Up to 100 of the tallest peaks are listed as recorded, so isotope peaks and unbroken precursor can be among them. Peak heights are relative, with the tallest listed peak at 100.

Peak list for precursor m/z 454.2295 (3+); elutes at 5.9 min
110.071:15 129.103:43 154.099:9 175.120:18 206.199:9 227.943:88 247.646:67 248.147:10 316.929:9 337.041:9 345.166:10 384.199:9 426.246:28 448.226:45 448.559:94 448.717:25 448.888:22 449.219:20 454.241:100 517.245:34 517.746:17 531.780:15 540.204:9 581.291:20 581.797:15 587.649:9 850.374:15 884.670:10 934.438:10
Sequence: QAKHEASDYRR (firm)
Mods: none
Formula: C56H89N21O19
Calculated mass: 1359.6644 Da
Share of listed intensity explained: 53%
Bond coverage: 6 of 10
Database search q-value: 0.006
Observed mass: 1359.667 Da
Residues whose order the peaks leave open: Q1-A2, A6-D8, Y9-R10
Peak assignments:
110.07 imm H
175.12 y1+
247.65 y3++
248.15 y3++ isotope
345.17 y8+++
384.20 y6++
448.23 precursor-H2O+++
448.56 precursor-NH3+++
448.72 y7++
449.22 y7++ isotope
517.25 y8++
517.75 y8++ isotope
581.29 y9++
581.80 y9++ isotope
850.37 b8-NH3+

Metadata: Species in the dataset: Mus musculus and Heterocephalus glaber. The study asks how naked mole-rat hearts handle glycogen under anoxia and whether amylase protein is present in naked mole-rat and mouse organs. Heart, liver and brain homogenates from both species were separated by SDS-PAGE, and bands in the expected amylase size ranges were excised and analysed by proteomics to verify amylase. Experimental condition: extract: in-gel tryptic digest. Proteolysis was carried out with trypsin. The mass spectrometer used was Orbitrap Exploris 480, with HCD as the fragmentation method.